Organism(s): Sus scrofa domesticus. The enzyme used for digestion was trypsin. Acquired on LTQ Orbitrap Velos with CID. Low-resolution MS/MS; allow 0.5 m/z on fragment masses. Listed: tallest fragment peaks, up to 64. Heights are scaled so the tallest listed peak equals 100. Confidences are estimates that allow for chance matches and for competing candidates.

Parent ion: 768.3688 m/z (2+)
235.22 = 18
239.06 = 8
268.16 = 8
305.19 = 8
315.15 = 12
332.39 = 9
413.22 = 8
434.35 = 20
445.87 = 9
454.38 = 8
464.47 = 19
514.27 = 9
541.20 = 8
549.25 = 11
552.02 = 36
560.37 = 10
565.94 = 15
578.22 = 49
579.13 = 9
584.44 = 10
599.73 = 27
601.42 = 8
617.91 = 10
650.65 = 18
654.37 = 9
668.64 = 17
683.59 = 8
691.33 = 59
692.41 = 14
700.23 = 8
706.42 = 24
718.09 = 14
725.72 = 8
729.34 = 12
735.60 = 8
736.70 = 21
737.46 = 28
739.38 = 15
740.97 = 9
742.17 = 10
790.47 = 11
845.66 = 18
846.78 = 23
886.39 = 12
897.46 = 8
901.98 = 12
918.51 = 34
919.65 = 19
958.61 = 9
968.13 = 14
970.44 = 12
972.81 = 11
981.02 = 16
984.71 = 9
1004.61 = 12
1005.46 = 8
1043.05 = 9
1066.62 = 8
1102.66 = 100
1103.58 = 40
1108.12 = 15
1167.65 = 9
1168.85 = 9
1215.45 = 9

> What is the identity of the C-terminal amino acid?
R, arginine.

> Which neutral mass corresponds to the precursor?
First m/z − 1.00728, then × 2: 1534.723 Da.

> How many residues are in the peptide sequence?
The peptide is 13 residues long.

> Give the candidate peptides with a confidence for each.
YVGNPSQVLNC[Carbamidomethyl]ER - 99%

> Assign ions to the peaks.
235.22 a2+, 434.35 b4+, 464.47 y3+, 514.27 b5-NH3+, 552.02 y9++, 560.37 y4-H2O+, 578.22 y4+, 579.13 y4+ isotope, 601.42 b6-NH3+, 691.33 y5+, 692.41 y5+ isotope, 790.47 y6+, 845.66 b8+, 918.51 y7+, 919.65 y7+ isotope, 958.61 b9+, 1102.66 y9+, 1103.58 y9+ isotope

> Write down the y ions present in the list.
y3, y4, y5, y6, y7 and y9.

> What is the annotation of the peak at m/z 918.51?
For m/z 918.51, the assignment is y7+: the last 7 residues (QVLNCER), charge 1+.

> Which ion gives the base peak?
m/z 1102.66 represents y9+, namely the last 9 residues (PSQVLNCER), charge 1+.

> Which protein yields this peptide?
Nuclear pore complex protein Nup155 (A0A8D1QV09), residues 1393 to 1405; the same sequence is also encoded elsewhere (other genes: 23).